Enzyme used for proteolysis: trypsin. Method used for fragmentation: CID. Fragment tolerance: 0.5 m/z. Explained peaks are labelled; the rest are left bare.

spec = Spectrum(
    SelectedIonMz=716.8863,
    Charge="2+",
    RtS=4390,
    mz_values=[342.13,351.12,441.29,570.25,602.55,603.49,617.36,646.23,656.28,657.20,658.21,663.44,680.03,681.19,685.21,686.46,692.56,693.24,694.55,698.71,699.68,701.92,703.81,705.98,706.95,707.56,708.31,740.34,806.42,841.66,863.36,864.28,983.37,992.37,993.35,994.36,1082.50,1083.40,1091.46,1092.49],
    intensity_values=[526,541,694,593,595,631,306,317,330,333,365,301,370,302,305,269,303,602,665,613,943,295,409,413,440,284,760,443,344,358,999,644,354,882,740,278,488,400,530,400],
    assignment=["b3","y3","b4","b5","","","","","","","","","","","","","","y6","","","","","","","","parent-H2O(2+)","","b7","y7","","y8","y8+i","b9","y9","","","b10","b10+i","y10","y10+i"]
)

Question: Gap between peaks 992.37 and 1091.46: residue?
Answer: The two peaks differ by 99.09; this matches valine (V), residue mass 99.07.

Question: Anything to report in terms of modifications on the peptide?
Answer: No, nothing to report.

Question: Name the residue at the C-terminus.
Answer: K (lysine).

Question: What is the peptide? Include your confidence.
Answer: DILVEGLNEVGFK
How sure: 99%